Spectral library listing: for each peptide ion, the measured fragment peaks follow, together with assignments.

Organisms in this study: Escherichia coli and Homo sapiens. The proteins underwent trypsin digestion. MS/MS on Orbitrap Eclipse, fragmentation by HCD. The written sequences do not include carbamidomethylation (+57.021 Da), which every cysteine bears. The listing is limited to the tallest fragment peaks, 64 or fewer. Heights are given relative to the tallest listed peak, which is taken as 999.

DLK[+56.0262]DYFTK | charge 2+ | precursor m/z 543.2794
84.0807 : 313 imm K-NH3
86.0964 : 613 imm L/I
88.0393 : 137 a(1)
102.0550 : 53
110.0713 : 72
120.0807 : 198 imm F
129.0659 : 74
129.1023 : 296 y(1)-H2O
130.0863 : 106 y(1)-NH3
136.0757 : 324 imm Y
140.1070 : 494
141.1022 : 57
143.1179 : 778
147.1128 : 221 y(1)
155.0816 : 60
157.1336 : 95
171.1128 : 519
175.1190 : 162
181.5450 : 57
183.1129 : 90
183.1492 : 77
185.1648 : 50
197.1285 : 117
200.1030 : 121
201.1234 : 999 a(2)
223.1077 : 91
229.1184 : 139 b(2)
230.1502 : 54 y(2)-H2O
242.1500 : 126
248.1606 : 198 y(2)
249.1605 : 66
251.1028 : 66
257.1246 : 64
268.1657 : 52
271.1767 : 159
275.2080 : 86
279.0978 : 49
288.2032 : 51
299.1715 : 88
300.1555 : 121
342.2136 : 158
370.2089 : 102
395.2292 : 175 y(3)
401.2876 : 82
413.2397 : 150 b(3)
429.2244 : 158 y(6) 2+
443.2614 : 86
463.2190 : 123 internal K[+56.0262]DY
485.7664 : 74 y(7) 2+
513.2462 : 63
530.3303 : 114
556.3458 : 110
558.2924 : 171 y(4)
601.3920 : 54
617.3618 : 728
673.3191 : 401 y(5)
716.4297 : 595
787.4664 : 227
820.4918 : 54
844.4875 : 765
857.4395 : 569 y(6)
915.5245 : 624
980.5070 : 94
1064.5605 : 72
Assignment confidence: 0.90